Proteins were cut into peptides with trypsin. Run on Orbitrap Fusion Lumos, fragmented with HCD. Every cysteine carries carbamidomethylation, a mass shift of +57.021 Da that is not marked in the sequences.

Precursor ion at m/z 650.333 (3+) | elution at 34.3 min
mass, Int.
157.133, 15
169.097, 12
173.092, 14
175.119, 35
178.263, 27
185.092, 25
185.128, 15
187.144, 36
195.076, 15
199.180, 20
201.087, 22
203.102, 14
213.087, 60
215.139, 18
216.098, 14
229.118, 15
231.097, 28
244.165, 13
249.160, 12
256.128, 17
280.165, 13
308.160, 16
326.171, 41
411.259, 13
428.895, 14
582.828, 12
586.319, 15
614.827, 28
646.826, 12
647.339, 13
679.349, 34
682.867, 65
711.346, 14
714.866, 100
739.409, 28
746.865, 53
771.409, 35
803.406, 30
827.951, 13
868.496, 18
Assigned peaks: y1 +R 175.12 | y11++ 646.83 | y12++ +E 711.35 | y13++ +A 746.87 | y14++ +I 803.41 | b2 +ET 231.10 | y11-CH4SO++ 614.83 | y12-CH4SO++ 679.35 | y13-CH4SO++ 714.87 | y14-CH4SO++ 771.41 | b2-H2O 213.09 | b3-H2O 326.17 | a2 203.10
Likeliest peptide: ETIIAESEM[+15.9949]PALM[+15.9949]GLRR
Est. probability: 0.90
PTMs: oxidation on M9 and oxidation on M13 | Elemental formula: C81H141N23O28S2 | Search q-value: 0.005 | Residues whose order the peaks leave open: E1-T2, S7-R16